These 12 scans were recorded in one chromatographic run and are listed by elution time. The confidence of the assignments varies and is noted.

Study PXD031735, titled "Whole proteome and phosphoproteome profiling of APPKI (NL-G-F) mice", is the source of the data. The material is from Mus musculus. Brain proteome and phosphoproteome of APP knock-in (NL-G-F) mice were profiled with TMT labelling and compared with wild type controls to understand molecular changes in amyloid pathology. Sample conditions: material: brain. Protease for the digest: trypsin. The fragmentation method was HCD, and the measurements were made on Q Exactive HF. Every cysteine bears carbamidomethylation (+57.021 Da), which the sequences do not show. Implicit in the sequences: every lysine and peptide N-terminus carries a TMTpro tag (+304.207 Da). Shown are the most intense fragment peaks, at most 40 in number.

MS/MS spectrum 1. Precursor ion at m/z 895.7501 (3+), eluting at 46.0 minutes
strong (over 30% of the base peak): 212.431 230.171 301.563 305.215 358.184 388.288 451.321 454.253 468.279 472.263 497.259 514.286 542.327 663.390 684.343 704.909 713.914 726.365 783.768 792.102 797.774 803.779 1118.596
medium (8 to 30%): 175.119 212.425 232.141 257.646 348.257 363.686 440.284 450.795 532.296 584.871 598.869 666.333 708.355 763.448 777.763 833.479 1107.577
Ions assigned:
- 175.119: y1
- 232.141: y2
- 468.279: b1
- 450.795: b2^2+
- 514.286: y5-H3PO4
- 257.646: y5-H3PO4^2+
- 726.365: y7-H3PO4
- 363.686: y7-H3PO4^2+
- 542.327: b4-H3PO4^2+
- 598.869: b5-H3PO4^2+
- 663.390: b6-H3PO4^2+
- 713.914: b7-H3PO4^2+
- 763.448: b8-H3PO4^2+
- 440.284: a1
- 305.215: whole tag
ID: YKNS[+79.9663]LETVGT[+79.9663]PDS[+79.9663]GRGR
Confidence: very likely, 90%
Also possible: none close

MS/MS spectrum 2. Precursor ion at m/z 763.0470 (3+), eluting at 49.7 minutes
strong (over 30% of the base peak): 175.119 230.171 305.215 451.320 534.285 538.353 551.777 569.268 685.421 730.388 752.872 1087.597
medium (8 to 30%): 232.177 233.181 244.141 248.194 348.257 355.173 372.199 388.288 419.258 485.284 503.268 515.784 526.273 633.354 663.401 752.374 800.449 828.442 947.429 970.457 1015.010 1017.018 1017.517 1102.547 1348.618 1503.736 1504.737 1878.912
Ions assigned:
- 451.320: y1
- 538.353: y2
- 685.421: y3
- 800.449: y4
- 419.258: b1
- 534.285: b2
- 633.354: b3
- 503.268: b6^2+
- 1102.547: b7-NH3
- 551.777: b7-NH3^2+
- 1503.736: b11-H3PO4
- 752.374: b11-H3PO4^2+
- 244.141: int SR
- 305.215: whole tag
- 752.872: b11-H3PO4^2+ iso1
- 1504.737: b11-H3PO4 iso1
ID: NDVSRENST[+79.9663]VDFSK at M+1
Confidence: toss-up, 50%
Also possible: NDVSRENS[+79.9663]TVDFSK at M+1 [toss-up, 40%]; NDVS[+79.9663]RENSTVDFSK at M+1 [long shot, 10%]

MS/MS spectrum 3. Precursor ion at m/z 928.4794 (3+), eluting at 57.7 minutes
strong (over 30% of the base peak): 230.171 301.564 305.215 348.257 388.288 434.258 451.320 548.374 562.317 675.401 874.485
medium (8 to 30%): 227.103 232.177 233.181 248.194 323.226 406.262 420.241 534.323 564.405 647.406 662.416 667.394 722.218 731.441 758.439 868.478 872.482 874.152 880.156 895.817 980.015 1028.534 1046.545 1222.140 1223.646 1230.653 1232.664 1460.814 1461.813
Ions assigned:
- 451.320: y1
- 548.374: y2
- 662.416: y3
- 434.258: b1
- 562.317: b2
- 675.401: b3
- 731.441: y4-H3PO4
- 1460.814: y12-H3PO4
- 874.485: y15-H3PO4^2+
- 758.439: b4-CH4SO
- 872.482: b5-CH4SO
- 1046.545: b7-CH4SO
- 406.262: a1
- 534.323: a2
- 647.406: a3
- 305.215: whole tag
- 1461.813: y12-H3PO4 iso1
ID: EQLM[+15.9949]NSSLGSGTASLRS[+79.9663]NPK at M+2
Confidence: toss-up, 55%
Also possible: EQLM[+15.9949]NSSLGSGTAS[+79.9663]LRSNPK at M+2 [long shot, 10%]; EQLM[+15.9949]NS[+79.9663]SLGSGTASLRSNPK at M+2 [long shot, 5%]; EQLM[+15.9949]NSSLGS[+79.9663]GTASLRSNPK at M+2 [long shot, 5%]

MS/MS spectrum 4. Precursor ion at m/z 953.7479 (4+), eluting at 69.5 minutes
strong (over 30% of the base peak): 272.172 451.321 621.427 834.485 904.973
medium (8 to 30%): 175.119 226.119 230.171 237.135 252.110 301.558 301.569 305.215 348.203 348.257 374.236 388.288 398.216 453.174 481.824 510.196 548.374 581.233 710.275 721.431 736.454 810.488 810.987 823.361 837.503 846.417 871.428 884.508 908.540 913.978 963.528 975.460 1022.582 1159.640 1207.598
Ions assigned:
- 451.321: y1
- 621.427: y3
- 736.454: y4
- 837.503: y5
- 908.540: y6
- 1022.582: y7
- 1159.640: y8
- 481.824: b3-H3PO4^2+
- 305.215: whole tag
ID: RKS[+79.9663]SSS[+79.9663]VHLM[+15.9949]EPQTTVVHNATDGIK at M+1
Confidence: long shot, 20%
Also possible: RKS[+79.9663]SS[+79.9663]SVHLM[+15.9949]EPQTTVVHNATDGIK at M+1 [long shot, 20%]; RKS[+79.9663]S[+79.9663]SSVHLM[+15.9949]EPQTTVVHNATDGIK at M+1 [long shot, 15%]; RKS[+79.9663]SSSVHLM[+15.9949]EPQT[+79.9663]TVVHNATDGIK at M+1 [long shot, 10%]

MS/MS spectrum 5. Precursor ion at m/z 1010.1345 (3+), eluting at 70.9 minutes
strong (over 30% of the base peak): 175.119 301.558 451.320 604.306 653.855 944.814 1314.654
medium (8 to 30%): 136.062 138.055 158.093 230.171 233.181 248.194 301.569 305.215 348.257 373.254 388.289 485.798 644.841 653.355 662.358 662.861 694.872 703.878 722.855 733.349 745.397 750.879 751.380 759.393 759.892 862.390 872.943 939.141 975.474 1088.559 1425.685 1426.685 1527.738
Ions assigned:
- 175.119: y1
- 604.306: y5
- 733.349: y6
- 862.390: y7
- 975.474: y8
- 1088.559: y9
- 1314.654: y11
- 158.093: y1-NH3
- 1425.685: y12-H2O
- 485.798: b6-H3PO4^2+
- 653.355: b9-H3PO4^2+
- 305.215: whole tag
- 653.855: b9-H3PO4^2+ iso1
- 1426.685: y12-H2O iso1
ID: RGIRNS[+79.9663]GYDT[+79.9663]EPEIIEETNVDR at M+1
Confidence: very likely, 85%
Also possible: none close

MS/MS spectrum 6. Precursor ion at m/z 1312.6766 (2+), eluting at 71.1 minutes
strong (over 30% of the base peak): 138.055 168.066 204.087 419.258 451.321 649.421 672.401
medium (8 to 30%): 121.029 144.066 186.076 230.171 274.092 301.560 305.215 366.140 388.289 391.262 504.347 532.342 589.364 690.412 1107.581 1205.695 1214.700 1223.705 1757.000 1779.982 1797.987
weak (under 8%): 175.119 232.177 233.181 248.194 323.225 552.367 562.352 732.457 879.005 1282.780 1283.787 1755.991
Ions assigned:
- 451.321: y1
- 552.367: y2
- 649.421: y3
- 419.258: b1
- 532.342: b2
- 589.364: b3
- 732.457: y4-H3PO4
- 1282.780: y9-H3PO4
- 1755.991: y14-H3PO4
- 672.401: b4-H3PO4
- 391.262: a1
- 504.347: a2
- 305.215: whole tag
- 1283.787: y9-H3PO4 iso1
- 1757.000: y14-H3PO4 iso1
ID: NLGT[+79.9663]PTSSTPRPSIT[+79.9663]PTK at M+1
Confidence: toss-up, 50%
Also possible: NLGTPTSST[+79.9663]PRPSIT[+79.9663]PTK at M+1 [long shot, 15%]; NLGTPT[+79.9663]SSTPRPSIT[+79.9663]PTK at M+1 [long shot, 10%]; NLGTPTS[+79.9663]STPRPSIT[+79.9663]PTK at M+1 [long shot, 5%]

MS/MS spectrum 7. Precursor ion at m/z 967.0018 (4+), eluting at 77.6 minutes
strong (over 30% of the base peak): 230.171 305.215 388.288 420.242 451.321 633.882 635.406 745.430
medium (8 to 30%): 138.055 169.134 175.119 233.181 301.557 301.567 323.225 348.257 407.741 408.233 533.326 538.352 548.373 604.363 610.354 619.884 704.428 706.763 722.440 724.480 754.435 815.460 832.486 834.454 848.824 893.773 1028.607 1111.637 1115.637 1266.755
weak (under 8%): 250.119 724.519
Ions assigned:
- 451.321: y1
- 538.352: y2
- 635.406: y3
- 420.242: b1
- 533.326: b2
- 604.363: b3
- 834.454: b5
- 1266.755: b6
- 633.882: b6^2+
- 704.428: y4-H3PO4
- 832.486: y5-H3PO4
- 1028.607: y7-H3PO4
- 1115.637: y8-H3PO4
- 745.430: b9-H3PO4^2+
- 305.215: whole tag
ID: DIATEKPGS[+79.9663]PVKST[+79.9663]PASPVQS[+79.9663]PSK
Confidence: toss-up, 55%
Also possible: DIATEKPGS[+79.9663]PVKS[+79.9663]TPASPVQS[+79.9663]PSK [long shot, 20%]; DIATEKPGS[+79.9663]PVKSTPAS[+79.9663]PVQS[+79.9663]PSK [long shot, 10%]; DIATEKPGSPVKS[+79.9663]T[+79.9663]PASPVQS[+79.9663]PSK [long shot, 5%]

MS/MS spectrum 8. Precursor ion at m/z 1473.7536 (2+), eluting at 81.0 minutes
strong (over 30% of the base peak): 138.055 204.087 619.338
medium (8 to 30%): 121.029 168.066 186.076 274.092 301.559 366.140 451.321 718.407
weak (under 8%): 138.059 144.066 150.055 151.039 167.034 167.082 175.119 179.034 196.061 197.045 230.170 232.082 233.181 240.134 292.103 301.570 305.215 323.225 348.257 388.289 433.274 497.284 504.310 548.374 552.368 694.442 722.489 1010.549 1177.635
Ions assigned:
- 451.321: y1
- 552.368: y2
- 694.442: y4
- 1177.635: y9
- 433.274: b1
- 504.310: b2
- 619.338: b3
- 718.407: b4
- 305.215: whole tag
ID: QADVPAAVTDAAATT[+79.9663]PAAEDAATK at M+2
Confidence: toss-up, 45%
Also possible: QADVPAAVT[+79.9663]DAAATTPAAEDAATK at M+2 [long shot, 25%]; QADVPAAVTDAAAT[+79.9663]TPAAEDAATK at M+2 [long shot, 20%]

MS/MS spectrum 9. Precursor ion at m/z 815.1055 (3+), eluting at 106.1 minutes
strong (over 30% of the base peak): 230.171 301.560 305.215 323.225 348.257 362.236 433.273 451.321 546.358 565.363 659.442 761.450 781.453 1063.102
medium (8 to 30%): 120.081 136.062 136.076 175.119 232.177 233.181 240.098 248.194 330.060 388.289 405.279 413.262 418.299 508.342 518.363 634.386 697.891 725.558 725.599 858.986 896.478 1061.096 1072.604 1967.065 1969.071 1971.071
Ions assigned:
- 451.321: y1
- 508.342: y2
- 565.363: y3
- 362.236: b1
- 433.273: b2
- 546.358: b3
- 659.442: b4
- 634.386: y4-H2O
- 781.453: y5-H2O
- 896.478: y6-NH3
- 405.279: a2
- 518.363: a3
- 120.081: imm. F
- 305.215: whole tag
ID: GAILTT[+79.9663]M[+15.9949]LATRNFSGGK at M+1
Confidence: long shot, 35%
Also possible: GAILTTM[+15.9949]LATRNFS[+79.9663]GGK at M+1 [long shot, 25%]; GAILT[+79.9663]TM[+15.9949]LATRNFSGGK at M+1 [long shot, 20%]; GAILT[+79.9663]TM[+15.9949]LATRN[+0.9840]FSGGK [long shot, 5%]

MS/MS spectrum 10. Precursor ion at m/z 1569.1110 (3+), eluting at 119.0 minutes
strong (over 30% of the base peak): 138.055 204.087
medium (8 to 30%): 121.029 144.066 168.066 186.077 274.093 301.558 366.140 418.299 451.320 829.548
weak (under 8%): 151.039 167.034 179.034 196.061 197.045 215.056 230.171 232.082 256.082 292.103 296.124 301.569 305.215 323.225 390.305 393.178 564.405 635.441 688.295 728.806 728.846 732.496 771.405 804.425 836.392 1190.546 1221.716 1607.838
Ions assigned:
- 451.320: y1
- 564.405: y2
- 635.441: y3
- 732.496: y4
- 829.548: y5
- 418.299: b1
- 1607.838: b12
- 804.425: b12^2+
- 1221.716: y9-H3PO4
- 390.305: a1
- 305.215: whole tag
ID: IPQEPRPSPEGDPS[+79.9663]PPPPPTPM[+15.9949]SALVPDTPPDT[+79.9663]PPALK at M+1
Confidence: long shot, 20%
Also possible: IPQEPRPSPEGDPSPPPPPT[+79.9663]PM[+15.9949]SALVPDTPPDT[+79.9663]PPALK at M+1 [long shot, 10%]; IPQEPRPSPEGDPSPPPPPTPM[+15.9949]SALVPDT[+79.9663]PPDT[+79.9663]PPALK at M+1 [long shot, 10%]

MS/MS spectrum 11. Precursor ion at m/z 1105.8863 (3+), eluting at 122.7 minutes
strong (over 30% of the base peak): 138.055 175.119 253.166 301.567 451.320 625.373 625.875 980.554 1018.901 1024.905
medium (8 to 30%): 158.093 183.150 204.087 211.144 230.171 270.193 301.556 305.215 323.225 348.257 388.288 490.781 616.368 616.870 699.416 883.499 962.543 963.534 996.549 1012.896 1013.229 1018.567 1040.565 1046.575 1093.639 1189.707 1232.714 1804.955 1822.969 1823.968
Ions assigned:
- 175.119: y1
- 699.416: y6
- 883.499: y8
- 980.554: y9
- 490.781: y9^2+
- 625.373: y11^2+
- 158.093: y1-NH3
- 962.543: y9-H2O
- 963.534: y9-NH3
- 1232.714: y11-NH3
- 616.368: y11-H2O^2+
- 305.215: whole tag
- 616.870: y11-H2O^2+ iso1
- 625.875: y11^2+ iso1
ID: M[+15.9949]S[+79.9663]RGSVGPAPSLS[+79.9663]ELDLRPPSPINLSR at M+2
Confidence: long shot, 10%
Also possible: M[+15.9949]SRGS[+79.9663]VGPAPSLS[+79.9663]ELDLRPPSPINLSR at M+2 [long shot, 10%]; M[+15.9949]S[+79.9663]RGSVGPAPS[+79.9663]LSELDLRPPSPINLSR at M+2 [long shot, 10%]; M[+15.9949]SRGS[+79.9663]VGPAPS[+79.9663]LSELDLRPPSPINLSR at M+2 [long shot, 10%]

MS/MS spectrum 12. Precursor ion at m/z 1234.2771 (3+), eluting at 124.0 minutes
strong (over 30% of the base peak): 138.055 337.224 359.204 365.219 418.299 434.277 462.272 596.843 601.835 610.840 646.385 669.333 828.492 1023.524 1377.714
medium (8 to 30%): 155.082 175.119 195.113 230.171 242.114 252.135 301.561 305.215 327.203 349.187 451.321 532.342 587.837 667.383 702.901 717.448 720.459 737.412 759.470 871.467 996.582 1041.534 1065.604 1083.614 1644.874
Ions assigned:
- 175.119: y1
- 359.204: y3
- 418.299: b1
- 532.342: b2
- 646.385: b3
- 759.470: b4
- 1023.524: b6
- 669.333: y7-H3PO4
- 1377.714: y15-H3PO4
- 1644.874: y18-H3PO4
- 871.467: y19-H3PO4^2+
- 828.492: b5-H3PO4
- 996.582: b7-H3PO4
- 1083.614: b8-H3PO4
- 610.840: b9-H3PO4^2+
- 667.383: b10-H3PO4^2+
- 702.901: b11-H3PO4^2+
- 155.082: int PG
- 195.113: int PP
- 242.114: int PSG
- 252.135: int PPG
- 349.187: int PPPG
- 365.219: int PPGL
- 462.272: int PPPGL
- 305.215: whole tag
ID: LNNLS[+79.9663]PASHLASSSPPPGLPSGLPSGLPSGS[+79.9663]PSR at M+1
Confidence: toss-up, 60%
Also possible: LNNLSPAS[+79.9663]HLASSSPPPGLPSGLPSGLPSGS[+79.9663]PSR at M+1 [long shot, 15%]; LNNLS[+79.9663]PASHLASSSPPPGLPSGLPSGLPS[+79.9663]GSPSR at M+1 [long shot, 10%]; LNNLS[+79.9663]PASHLASSSPPPGLPS[+79.9663]GLPSGLPSGSPSR at M+1 [long shot, 5%]